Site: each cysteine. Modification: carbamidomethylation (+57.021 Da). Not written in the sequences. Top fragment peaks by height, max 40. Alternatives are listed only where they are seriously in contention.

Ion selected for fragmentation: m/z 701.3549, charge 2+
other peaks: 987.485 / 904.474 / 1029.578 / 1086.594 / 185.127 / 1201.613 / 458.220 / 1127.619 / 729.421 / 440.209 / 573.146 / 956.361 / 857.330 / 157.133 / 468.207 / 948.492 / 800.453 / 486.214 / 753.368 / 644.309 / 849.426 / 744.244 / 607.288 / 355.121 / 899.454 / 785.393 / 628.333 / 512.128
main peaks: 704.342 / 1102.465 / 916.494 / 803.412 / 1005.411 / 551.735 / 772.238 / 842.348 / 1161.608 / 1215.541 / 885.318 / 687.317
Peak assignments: 704.34 is y7 | 916.49 is y9 | 803.41 is y8 | 687.32 is y7-NH3 | 1029.58 is y10 | 1086.59 is y11 | 1201.61 is y12 | 458.22 is a5 | 468.21 is b5-H2O | 486.21 is b5 | 607.29 is y6 | 355.12 is b4-H2O | 899.45 is y9-NH3
Candidate: EADGILVPGGFGNR
Chance of being right: 0.99
Alternative assignments: none
Chemical formula: C61H96N18O20
Bonds covered: 7 of 13

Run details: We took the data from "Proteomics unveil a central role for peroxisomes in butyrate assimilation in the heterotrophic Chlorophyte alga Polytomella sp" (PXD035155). The sample derives from Polytomella sp. SAG 198.80. Recorded for this sample: strain: SAG 198.80; material: cells; medium: HAP medium with acetate (1 gC/L); time: exponential growth phase. Cleavage enzyme: trypsin. Spectra were acquired on Q Exactive HF.